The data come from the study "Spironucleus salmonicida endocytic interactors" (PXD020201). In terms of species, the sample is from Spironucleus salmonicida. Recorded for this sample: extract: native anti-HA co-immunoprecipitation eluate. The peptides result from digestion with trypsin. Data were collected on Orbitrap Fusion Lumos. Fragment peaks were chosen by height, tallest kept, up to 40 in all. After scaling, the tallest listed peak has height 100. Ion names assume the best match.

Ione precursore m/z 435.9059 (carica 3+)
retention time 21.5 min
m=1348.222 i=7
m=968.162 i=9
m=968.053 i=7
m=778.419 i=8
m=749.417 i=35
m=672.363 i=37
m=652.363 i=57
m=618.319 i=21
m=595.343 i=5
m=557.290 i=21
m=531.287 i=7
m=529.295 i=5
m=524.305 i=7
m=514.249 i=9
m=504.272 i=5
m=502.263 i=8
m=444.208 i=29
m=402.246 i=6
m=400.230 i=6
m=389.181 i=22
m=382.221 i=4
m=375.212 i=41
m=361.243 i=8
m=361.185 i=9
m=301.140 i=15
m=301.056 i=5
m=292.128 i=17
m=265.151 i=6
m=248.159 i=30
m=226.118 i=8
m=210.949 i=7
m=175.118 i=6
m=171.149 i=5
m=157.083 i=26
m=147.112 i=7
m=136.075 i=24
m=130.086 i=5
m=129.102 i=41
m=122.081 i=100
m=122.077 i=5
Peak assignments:
y1 147.112
y2 248.159
y3 361.243
y4 524.305
y5 595.343
y6 652.363
y7 749.417
y7²⁺ 375.212
b4 444.208
b5 557.290
y1-H2O 129.102
y1-NH3 130.086
a5 529.295
PGA internal 226.118
GAY internal 292.128
PGAY internal 389.181
PGAYI internal 502.263
Y immonium 136.075
Assignment: AKEDIPGAYITK
Posterior probability: 99%
Modified residues: none
Mass error: -1.3 ppm
Explained intensity: 54%
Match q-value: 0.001
From protein: Uncharacterized protein (SS50377_15308, V6LVG6)
Protein positions: 221-232
Species: Spironucleus salmonicida